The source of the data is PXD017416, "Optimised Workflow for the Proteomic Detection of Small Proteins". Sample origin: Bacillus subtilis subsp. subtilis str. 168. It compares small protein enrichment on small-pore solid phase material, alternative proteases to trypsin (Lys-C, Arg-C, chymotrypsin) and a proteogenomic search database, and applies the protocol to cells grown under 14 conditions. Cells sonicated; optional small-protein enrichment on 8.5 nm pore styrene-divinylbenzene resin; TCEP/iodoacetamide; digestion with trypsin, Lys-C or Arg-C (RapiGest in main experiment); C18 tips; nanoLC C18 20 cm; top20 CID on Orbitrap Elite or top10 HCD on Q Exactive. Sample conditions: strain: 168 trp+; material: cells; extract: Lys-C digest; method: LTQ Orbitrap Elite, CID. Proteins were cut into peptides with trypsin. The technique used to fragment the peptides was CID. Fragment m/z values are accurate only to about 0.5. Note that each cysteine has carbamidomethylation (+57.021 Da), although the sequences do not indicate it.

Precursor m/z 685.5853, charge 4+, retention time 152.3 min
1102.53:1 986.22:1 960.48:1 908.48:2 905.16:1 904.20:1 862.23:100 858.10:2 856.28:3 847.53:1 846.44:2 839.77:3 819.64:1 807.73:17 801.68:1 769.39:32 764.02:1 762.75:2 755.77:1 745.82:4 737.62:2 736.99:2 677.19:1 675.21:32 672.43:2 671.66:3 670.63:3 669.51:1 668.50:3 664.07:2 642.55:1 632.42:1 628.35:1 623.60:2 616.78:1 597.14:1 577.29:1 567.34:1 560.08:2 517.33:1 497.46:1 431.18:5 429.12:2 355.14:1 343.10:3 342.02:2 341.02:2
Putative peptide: (+43.01)-IYDPHTYEGMEDLVQAFVERRK - 0.75
Identified fragments:
y12^2 745.82
y19^3 769.39
y20^3 807.73
y14^2 839.77
y21^3 862.23